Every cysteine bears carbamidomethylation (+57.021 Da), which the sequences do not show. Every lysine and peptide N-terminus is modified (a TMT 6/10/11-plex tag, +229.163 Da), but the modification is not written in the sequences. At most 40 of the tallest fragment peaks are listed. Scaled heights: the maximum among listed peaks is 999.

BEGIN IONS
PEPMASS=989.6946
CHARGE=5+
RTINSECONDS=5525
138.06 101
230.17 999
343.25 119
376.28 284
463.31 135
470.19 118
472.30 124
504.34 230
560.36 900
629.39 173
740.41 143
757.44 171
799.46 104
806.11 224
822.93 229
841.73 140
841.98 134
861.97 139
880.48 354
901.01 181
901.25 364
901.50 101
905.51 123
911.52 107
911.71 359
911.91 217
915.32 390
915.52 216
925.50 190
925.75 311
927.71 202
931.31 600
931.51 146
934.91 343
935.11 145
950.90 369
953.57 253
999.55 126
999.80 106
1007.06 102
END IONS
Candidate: LEQEQEGEKDIATEKPGS(ph)PVKST(ph)PAS(ph)PVQS(ph)PSK
Conf.: 0.35
Runners-up: LEQEQEGEKDIATEKPGS(ph)PVKS(ph)TPAS(ph)PVQS(ph)PSK [0.10]; LEQEQEGEKDIATEKPGSPVKS(ph)T(ph)PAS(ph)PVQS(ph)PSK [0.10]; LEQEQEGEKDIAT(ph)EKPGS(ph)PVKSTPAS(ph)PVQS(ph)PSK [0.10]
Positional isomers that this scan does not fully resolve.
Measured neutral mass: 4943.437 Da
Annotated peaks for the first candidate: intact tag = 230.17, b1 = 343.25, y1 = 376.28, y2 = 463.31, b2 = 472.30, y3 = 560.36, y4-H3PO4 = 629.39, y5-H3PO4 = 757.44, b15³⁺ = 806.11, b10²⁺ = 822.93, y7-H3PO4 = 953.57

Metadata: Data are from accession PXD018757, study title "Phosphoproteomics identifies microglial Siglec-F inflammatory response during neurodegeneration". The sample was prepared from Mus musculus. Experimental condition: method: TMT labelled, phosphopeptide enrichment, LC-MS/MS. Protease for the digest: trypsin. Precursors were fragmented using HCD.